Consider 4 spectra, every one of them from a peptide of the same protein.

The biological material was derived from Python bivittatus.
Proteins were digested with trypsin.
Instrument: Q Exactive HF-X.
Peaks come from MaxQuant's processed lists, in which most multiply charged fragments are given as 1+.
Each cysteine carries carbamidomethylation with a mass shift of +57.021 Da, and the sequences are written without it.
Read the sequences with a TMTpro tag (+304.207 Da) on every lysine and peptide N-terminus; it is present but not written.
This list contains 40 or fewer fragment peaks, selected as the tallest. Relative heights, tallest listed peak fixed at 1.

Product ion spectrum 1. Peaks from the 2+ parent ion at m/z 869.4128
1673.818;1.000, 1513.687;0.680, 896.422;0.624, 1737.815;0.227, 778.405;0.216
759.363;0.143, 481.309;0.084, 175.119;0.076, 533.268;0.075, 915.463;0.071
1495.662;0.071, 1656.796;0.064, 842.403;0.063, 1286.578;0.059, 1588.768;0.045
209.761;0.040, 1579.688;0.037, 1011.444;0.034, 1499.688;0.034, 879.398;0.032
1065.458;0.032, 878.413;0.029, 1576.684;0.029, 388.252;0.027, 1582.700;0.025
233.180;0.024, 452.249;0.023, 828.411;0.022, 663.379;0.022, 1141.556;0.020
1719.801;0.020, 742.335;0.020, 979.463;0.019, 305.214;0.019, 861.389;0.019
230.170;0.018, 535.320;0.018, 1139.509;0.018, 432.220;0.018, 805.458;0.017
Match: M(+15.99)FQN(+0.98)HPETQER
Certainty: 99%
Matched peaks:
175.119	y1
305.214	whole tag
432.220	y3
452.249	b1
533.268	y4
535.320	b2-CH4SO
663.379	b3-CH4SO
742.335	y6-NH3
759.363	y6
778.405	b4-CH4SO
842.403	b4
878.413	y7-H2O
879.398	y7-NH3
896.422	y7
915.463	b5-CH4SO
979.463	b5
1011.444	y8
1139.509	y9
1141.556	b7-CH4SO
1286.578	y10
1737.815	prec

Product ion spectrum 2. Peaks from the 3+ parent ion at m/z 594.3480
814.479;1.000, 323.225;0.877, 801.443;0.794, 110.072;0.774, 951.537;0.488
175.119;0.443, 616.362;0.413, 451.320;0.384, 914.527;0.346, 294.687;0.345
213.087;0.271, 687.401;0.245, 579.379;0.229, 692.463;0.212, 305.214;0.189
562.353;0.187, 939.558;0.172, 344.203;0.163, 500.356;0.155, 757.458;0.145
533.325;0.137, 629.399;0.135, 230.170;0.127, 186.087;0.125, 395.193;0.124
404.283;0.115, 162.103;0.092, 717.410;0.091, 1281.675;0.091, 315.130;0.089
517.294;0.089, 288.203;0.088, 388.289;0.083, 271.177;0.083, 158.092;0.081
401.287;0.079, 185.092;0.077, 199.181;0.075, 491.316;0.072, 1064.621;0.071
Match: PDLSLHGQEVIIR
Certainty: 99%
Matched peaks:
110.072	immonium H
158.092	y1-NH3
175.119	y1
271.177	y2-NH3
288.203	y2
305.214	whole tag
315.130	internal GQE
401.287	y3
500.356	y4
517.294	b2
629.399	y5
717.410	b4
757.458	y6
814.479	y7
951.537	y8
1064.621	y9
1281.675	b9

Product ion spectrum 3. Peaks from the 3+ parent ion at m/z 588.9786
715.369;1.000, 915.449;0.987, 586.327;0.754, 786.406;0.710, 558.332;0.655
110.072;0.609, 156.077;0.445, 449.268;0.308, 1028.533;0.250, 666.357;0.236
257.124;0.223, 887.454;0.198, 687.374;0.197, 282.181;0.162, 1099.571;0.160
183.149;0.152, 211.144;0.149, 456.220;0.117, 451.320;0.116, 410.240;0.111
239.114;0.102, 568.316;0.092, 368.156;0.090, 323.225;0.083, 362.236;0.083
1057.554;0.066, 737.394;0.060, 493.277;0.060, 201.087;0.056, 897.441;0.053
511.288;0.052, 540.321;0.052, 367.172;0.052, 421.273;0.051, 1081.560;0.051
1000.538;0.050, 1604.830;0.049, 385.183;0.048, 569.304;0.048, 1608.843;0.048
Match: GSHEAELAPLAQTH
Certainty: 99%
Matched peaks:
110.072	immonium H
156.077	y1
183.149	internal PL-CO
201.087	internal EA
211.144	internal PL
239.114	y2-H2O
257.124	y2
282.181	internal LAP
362.236	b1
367.172	y3-H2O
368.156	y3-NH3
385.183	y3
410.240	internal PLAQ
421.273	a2
449.268	b2
456.220	y4
511.288	internal PLAQT
558.332	a3
568.316	b3-H2O
569.304	y5
586.327	b3
666.357	y6
687.374	a4
715.369	b4
737.394	y7
786.406	b5
887.454	a6
897.441	b6-H2O
915.449	b6
1000.538	a7
1028.533	b7
1081.560	b8-H2O
1099.571	b8

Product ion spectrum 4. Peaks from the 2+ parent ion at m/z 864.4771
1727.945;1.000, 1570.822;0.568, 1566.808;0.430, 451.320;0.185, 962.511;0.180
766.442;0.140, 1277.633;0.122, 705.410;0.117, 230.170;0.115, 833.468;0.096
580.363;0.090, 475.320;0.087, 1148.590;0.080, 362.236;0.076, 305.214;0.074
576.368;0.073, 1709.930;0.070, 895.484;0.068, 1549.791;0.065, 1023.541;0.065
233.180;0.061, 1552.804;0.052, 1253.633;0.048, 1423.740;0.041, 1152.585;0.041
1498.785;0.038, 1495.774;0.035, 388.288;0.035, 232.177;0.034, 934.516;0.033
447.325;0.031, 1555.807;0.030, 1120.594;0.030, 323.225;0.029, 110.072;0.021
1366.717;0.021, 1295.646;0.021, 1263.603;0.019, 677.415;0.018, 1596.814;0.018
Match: GLTEQEWQ(+0.98)K
Certainty: 99%
Matched peaks:
305.214	whole tag
362.236	b1
447.325	a2
451.320	y1
475.320	b2
576.368	b3
580.363	y2
677.415	a4
705.410	b4
766.442	y3
833.468	b5
895.484	y4
934.516	a6
962.511	b6
1023.541	y5
1120.594	a7
1148.590	b7
1152.585	y6
1253.633	y7
1277.633	b8
1366.717	y8
1727.945	prec

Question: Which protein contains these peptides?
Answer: Myoglobin (MB, A0A9F2N9H4).

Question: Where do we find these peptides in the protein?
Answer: GLTEQEWQK (2-10), PDLSLHGQEVIIR (20-32), MFQNHPETQER (33-43), GSHEAELAPLAQTH (81-94).

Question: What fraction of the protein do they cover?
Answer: 47/154 residues (31%).